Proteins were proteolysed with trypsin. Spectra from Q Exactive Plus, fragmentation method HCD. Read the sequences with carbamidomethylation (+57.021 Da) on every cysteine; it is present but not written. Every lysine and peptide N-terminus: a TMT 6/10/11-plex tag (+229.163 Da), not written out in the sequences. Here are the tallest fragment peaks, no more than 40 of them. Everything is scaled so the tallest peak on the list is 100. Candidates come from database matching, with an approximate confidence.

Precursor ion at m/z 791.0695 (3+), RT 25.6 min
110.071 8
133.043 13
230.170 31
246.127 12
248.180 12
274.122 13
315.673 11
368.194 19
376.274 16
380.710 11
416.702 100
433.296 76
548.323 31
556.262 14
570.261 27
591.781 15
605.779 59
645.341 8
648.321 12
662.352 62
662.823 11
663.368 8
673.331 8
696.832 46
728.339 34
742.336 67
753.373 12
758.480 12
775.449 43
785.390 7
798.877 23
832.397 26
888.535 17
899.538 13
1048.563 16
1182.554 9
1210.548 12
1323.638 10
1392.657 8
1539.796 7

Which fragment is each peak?
- 376.274: y1
- 433.296: y2
- 548.323: y3
- 775.449: y5
- 888.535: y6
- 1048.563: y7
- 1539.796: y12
- 315.673: b3++
- 832.397: b5
- 416.702: b5++
- 570.261: b8++
- 1210.548: b9
- 605.779: b9++
- 1323.638: b10
- 742.336: b11++
- 798.877: b12++
- 645.341: y4-NH3
- 1182.554: a9
- 785.390: p-NH3+++
- 246.127: int. LC-CO
- 274.122: int. LC
- 133.043: immonium C(cam)
- 230.170: whole tag

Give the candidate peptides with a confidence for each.
ERDSN[+0.9840]GSYALCLLNDGK
Est. probability: 98%

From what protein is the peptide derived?
Tyrosine-protein kinase SYK (SYK, F1N9Y5), residues 195 to 211.